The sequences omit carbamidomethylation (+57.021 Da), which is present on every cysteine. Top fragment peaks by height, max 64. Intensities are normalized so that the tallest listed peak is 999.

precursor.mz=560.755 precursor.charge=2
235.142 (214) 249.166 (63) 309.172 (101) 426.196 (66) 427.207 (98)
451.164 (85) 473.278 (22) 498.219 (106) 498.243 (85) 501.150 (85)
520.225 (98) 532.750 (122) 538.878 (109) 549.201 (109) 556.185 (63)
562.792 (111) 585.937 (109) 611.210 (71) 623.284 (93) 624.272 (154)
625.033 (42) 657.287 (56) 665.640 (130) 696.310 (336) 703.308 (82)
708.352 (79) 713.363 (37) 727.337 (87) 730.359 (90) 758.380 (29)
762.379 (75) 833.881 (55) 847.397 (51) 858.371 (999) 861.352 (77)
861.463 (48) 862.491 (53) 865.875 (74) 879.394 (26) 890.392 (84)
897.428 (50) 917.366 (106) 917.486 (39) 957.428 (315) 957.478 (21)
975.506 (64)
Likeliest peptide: YVYACTDTK
Match confidence: 90%
Mods: only the fixed ones | Molecular formula: C49H73N11O17S | Monoisotopic mass: 1119.4907 Da | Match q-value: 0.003 | Neutral mass: 1119.495 Da | Order not shown by the fragments: C5-K9
Fragment matches: y5 624.272; y7 858.371; y8 957.428; b3 426.196; a2 235.142

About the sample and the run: Origin (species): Flavobacterium johnsoniae. Conditions of this sample: medium: CYE medium. enzyme=trypsin. The instrument in this experiment was timsTOF Pro.